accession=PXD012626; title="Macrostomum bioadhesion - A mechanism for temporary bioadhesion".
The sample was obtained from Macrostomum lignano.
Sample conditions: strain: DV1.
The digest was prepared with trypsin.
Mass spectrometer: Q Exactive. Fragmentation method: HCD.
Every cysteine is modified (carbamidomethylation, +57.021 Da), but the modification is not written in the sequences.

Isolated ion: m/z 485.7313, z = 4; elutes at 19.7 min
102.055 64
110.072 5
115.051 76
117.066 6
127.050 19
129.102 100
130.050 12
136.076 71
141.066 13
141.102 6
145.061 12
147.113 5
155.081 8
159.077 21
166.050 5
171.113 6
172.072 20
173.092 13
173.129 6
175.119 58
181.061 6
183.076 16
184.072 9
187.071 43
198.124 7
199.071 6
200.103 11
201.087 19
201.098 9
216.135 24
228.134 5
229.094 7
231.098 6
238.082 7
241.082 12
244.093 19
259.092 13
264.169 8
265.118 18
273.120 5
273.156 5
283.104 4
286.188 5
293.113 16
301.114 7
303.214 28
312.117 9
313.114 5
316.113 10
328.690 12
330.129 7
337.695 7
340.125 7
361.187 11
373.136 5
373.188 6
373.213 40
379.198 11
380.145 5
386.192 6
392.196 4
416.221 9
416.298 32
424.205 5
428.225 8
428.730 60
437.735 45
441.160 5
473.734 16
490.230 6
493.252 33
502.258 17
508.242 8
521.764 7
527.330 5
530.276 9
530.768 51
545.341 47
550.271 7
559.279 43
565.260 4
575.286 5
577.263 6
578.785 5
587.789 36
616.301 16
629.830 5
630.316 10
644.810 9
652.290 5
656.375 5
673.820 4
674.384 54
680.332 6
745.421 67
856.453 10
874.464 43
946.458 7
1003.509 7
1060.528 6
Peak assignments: y1 = 175.119; y2 = 303.214; y3 = 416.298; y4 = 545.341; y5 = 674.384; y5++ = 337.695; y6 = 745.421; y6++ = 373.213; y7 = 874.464; y7++ = 437.735; y8 = 1003.509; y8++ = 502.258; y9 = 1060.528; y9++ = 530.768; y10++ = 559.279; y10+++ = 373.188; y11++ = 587.789; y11+++ = 392.196; y12++ = 616.301; y13++ = 644.810; b2 = 216.135; b3 = 379.198; b4 = 508.242; b6 = 652.290; y2-NH3 = 286.188; y4-H2O = 527.330; y4-H2O++ = 264.169; y5-H2O = 656.375; y5-H2O++ = 328.690; y7-H2O = 856.453; y7-H2O++ = 428.730; y8-H2O++ = 493.252; y9-H2O++ = 521.764; y10-H2O++ = 550.271; y11-H2O++ = 578.785; b2-H2O = 198.124; b3-H2O = 361.187; b4-H2O = 490.230; b5-H2O = 577.263; int GG = 115.051; int SG-CO = 117.066; int SG-H2O = 127.050; int SG = 145.061; int GE-CO = 159.077; int GGG = 172.072; int EA-CO = 173.092; int EA-H2O = 183.076; int GE = 187.071; int EA = 201.087; int GGGG = 229.094; int EE-CO = 231.098; int EE-H2O = 241.082; int GGE = 244.093; int EE = 259.092; int YE-CO = 265.118; int YE = 293.113; int GGGE = 301.114; int EEA-H2O = 312.117; int GEE = 316.113; int EEA = 330.129; int GGEE = 373.136; int YES = 380.145; E immonium = 102.055; Y immonium = 136.076
Interpretation: SKYESGGGGGGEEAEEIKR
Confidence: 0.99
Mods: none
Formula: C79H126N24O33
Mass error: +2.2 ppm
Matched intensity: 80%
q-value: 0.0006
Precursor neutral mass: 1938.896 Da
Stretches of unproven order: S1-K2, S5-G6